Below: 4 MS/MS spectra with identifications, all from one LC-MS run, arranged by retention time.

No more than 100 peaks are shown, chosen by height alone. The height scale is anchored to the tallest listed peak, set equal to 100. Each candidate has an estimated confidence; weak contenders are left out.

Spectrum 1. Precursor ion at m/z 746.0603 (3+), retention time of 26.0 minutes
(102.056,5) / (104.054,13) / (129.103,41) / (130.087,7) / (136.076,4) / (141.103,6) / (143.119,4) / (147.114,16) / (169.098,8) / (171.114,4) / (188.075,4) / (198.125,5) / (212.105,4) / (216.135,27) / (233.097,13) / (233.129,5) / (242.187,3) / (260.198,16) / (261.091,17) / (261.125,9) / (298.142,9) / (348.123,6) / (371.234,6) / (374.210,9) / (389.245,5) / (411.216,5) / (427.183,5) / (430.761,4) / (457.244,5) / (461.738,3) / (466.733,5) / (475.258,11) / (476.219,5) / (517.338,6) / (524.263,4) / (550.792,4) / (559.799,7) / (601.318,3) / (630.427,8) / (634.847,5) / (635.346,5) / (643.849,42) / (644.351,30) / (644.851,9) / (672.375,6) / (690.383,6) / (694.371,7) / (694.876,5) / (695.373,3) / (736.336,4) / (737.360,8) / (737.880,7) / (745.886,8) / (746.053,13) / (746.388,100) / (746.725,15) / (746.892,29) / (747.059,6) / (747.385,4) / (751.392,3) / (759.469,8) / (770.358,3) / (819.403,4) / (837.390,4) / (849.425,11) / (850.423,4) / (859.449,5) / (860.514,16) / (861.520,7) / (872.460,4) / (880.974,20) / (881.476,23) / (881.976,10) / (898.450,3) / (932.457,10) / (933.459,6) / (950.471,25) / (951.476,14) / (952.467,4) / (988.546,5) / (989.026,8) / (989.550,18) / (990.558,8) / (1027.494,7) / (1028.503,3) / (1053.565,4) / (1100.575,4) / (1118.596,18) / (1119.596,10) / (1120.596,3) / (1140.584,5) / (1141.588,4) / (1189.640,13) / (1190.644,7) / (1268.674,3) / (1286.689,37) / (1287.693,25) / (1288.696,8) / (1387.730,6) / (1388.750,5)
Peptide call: MESKPYLTPAEETELKEIK (99%)
Modified residues: none
Chemical formula: C99H162N22O34S
Share of listed intensity explained: 72%
Backbone bonds with an ion: 16 of 18
Interpreted peaks: 147.114: y1, 260.198: y2, 389.245: y3, 517.338: y4, 630.427: y5, 759.469: y6, 860.514: y7, 430.761: y7(2+), 989.550: y8, 1118.596: y9, 559.799: y9(2+), 1189.640: y10, 1286.689: y11, 643.849: y11(2+), 1387.730: y12, 694.371: y12(2+), 880.974: y15(2+), 988.546: y17(2+), 261.091: b2, 348.123: b3, 476.219: b4, 736.336: b6, 849.425: b7, 950.471: b8, 524.263: b9(2+), 129.103: y1-H2O, 130.087: y1-NH3, 242.187: y2-H2O, 371.234: y3-H2O, 1100.575: y9-H2O, 550.792: y9-H2O(2+), 1268.674: y11-H2O, 634.847: y11-H2O(2+), 872.460: y15-NH3(2+), 932.457: b8-H2O, 466.733: b8-H2O(2+), 233.097: a2, 746.053: parent(3+), 141.103: int(PA-CO), 169.098: int(PA), 198.125: int(SK-H2O), 216.135: int(SK), 233.129: int(PY-CO), 261.125: int(PY), 298.142: int(PAE), 374.210: int(PYL), 427.183: int(PAEE), 475.258: int(PYLT), 102.056: Imm-E, 104.054: Imm-M, 136.076: Imm-Y, 635.346: y11-H2O(2+)+i, 644.351: y11(2+)+i, 644.851: y11(2+)+2i, 694.876: y12(2+)+i, 695.373: y12(2+)+2i, 850.423: b7+i, 861.520: y7+i, 881.476: y15(2+)+i, 881.976: y15(2+)+2i, 933.459: b8-H2O+i, 951.476: b8+i, 990.558: y8+i, 1119.596: y9+i, 1120.596: y9+2i, 1190.644: y10+i, 1287.693: y11+i, 1288.696: y11+2i

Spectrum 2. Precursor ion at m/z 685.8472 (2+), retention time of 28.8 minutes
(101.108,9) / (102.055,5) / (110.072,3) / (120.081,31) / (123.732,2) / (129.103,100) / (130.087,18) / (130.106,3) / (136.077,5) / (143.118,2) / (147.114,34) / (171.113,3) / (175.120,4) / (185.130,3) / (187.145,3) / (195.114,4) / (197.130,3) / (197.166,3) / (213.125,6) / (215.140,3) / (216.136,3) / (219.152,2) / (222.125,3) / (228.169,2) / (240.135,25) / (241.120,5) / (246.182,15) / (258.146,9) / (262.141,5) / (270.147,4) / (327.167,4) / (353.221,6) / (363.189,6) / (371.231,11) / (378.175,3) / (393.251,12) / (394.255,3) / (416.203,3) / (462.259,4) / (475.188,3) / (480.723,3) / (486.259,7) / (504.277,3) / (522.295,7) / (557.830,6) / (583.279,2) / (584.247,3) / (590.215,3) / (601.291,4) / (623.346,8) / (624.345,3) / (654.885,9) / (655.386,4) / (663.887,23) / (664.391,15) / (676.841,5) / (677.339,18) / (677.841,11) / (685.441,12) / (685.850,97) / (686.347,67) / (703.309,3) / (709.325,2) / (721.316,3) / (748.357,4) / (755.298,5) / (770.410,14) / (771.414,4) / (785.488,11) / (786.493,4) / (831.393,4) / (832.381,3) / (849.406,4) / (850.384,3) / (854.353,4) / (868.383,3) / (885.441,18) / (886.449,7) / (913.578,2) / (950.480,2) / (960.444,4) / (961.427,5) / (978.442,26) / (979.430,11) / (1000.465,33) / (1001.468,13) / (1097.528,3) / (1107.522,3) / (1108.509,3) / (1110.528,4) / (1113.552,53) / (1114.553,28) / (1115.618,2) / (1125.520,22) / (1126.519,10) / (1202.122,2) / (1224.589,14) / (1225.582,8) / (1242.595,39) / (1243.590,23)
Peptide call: KEIDDFTEFVK (99%)
Modified residues: none
Chemical formula: C63H95N13O21
Share of listed intensity explained: 78%
Backbone bonds with an ion: 10 of 10
Interpreted peaks: 147.114: y1, 246.182: y2, 393.251: y3, 522.295: y4, 623.346: y5, 770.410: y6, 885.441: y7, 1000.465: y8, 1113.552: y9, 1242.595: y10, 258.146: b2, 371.231: b3, 486.259: b4, 601.291: b5, 748.357: b6, 849.406: b7, 978.442: b8, 1125.520: b9, 1224.589: b10, 129.103: y1-H2O, 130.087: y1-NH3, 240.135: b2-H2O, 241.120: b2-NH3, 353.221: b3-H2O, 583.279: b5-H2O, 831.393: b7-H2O, 832.381: b7-NH3, 416.203: b7-H2O(2+), 960.444: b8-H2O, 961.427: b8-NH3, 480.723: b8-H2O(2+), 101.108: a1, 1097.528: a9, 676.841: parent-H2O(2+), 677.339: parent-NH3(2+), 685.850: parent(2+), 102.055: Imm-E, 120.081: Imm-F, 130.106: y1-H2O+i, 394.255: y3+i, 624.345: y5+i, 677.841: parent-NH3(2+)+i, 686.347: parent(2+)+i, 771.414: y6+i, 886.449: y7+i, 1001.468: y8+i, 1114.553: y9+i, 1126.519: b9+i, 1243.590: y10+i

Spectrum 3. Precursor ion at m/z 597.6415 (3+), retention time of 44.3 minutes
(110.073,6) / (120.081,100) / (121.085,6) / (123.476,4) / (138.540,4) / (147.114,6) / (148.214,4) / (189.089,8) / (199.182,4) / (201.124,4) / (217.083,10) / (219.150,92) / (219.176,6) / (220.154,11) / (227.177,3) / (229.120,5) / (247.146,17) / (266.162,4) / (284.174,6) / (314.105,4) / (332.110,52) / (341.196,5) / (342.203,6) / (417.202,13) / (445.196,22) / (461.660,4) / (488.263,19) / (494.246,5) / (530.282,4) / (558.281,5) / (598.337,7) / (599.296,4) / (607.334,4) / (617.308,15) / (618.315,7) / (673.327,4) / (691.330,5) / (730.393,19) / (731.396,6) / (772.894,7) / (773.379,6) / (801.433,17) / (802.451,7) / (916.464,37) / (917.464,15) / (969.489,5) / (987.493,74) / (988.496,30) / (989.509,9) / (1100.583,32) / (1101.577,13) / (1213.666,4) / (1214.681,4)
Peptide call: FVSEDLLADALEFGHK (99%)
Modified residues: none
Chemical formula: C82H123N19O26
Share of listed intensity explained: 90%
Backbone bonds with an ion: 12 of 15
Interpreted peaks: 147.114: y1, 284.174: y2, 341.196: y3, 488.263: y4, 617.308: y5, 730.393: y6, 801.433: y7, 916.464: y8, 987.493: y9, 494.246: y9(2+), 1100.583: y10, 1213.666: y11, 607.334: y11(2+), 772.894: y14(2+), 247.146: b2, 691.330: b6, 266.162: y2-H2O, 599.296: y5-H2O, 969.489: y9-H2O, 673.327: b6-H2O, 219.150: a2, 189.089: int(SE-CO), 199.182: int(LL-CO), 201.124: int(DL-CO), 217.083: int(SE), 227.177: int(LL), 229.120: int(DL), 332.110: int(SED), 342.203: int(DLL), 445.196: int(SEDL), 110.073: Imm-H, 120.081: Imm-F, 121.085: Imm-F+i, 220.154: a2+i, 618.315: y5+i, 731.396: y6+i, 917.464: y8+i, 988.496: y9+i, 1101.577: y10+i

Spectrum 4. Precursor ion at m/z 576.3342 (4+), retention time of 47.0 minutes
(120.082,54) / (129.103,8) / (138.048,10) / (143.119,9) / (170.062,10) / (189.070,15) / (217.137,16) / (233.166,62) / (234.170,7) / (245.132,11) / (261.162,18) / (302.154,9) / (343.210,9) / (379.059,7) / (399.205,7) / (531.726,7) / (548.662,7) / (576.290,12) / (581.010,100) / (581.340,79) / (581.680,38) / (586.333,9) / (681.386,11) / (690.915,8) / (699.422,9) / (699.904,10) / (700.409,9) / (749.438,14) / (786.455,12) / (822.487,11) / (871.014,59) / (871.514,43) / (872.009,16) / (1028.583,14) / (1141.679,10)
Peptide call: FIMGIPFVQKIELSLKDAPR (90%)
Modified residues: none
Chemical formula: C108H176N26O27S
Share of listed intensity explained: 85%
Backbone bonds with an ion: 9 of 19
Interpreted peaks: 343.210: y3, 586.333: y5, 699.422: y6, 786.455: y7, 1028.583: y9, 1141.679: y10, 822.487: y14(2+), 548.662: y14(3+), 871.014: y15(2+), 581.010: y15(3+), 681.386: y18(3+), 261.162: b2, 233.166: a2, 189.070: int(MG), 217.137: int(IM-CO), 245.132: int(IM), 302.154: int(IMG), 120.082: Imm-F, 234.170: a2+i, 581.340: y15(3+)+i, 581.680: y15(3+)+2i, 871.514: y15(2+)+i, 872.009: y15(2+)+2i

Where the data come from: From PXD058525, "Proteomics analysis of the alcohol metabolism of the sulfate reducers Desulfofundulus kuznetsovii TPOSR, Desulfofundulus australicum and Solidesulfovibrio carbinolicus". Proteins were subjected to digestion with trypsin. Mass spectrometer Orbitrap Exploris 480, fragmentation HCD.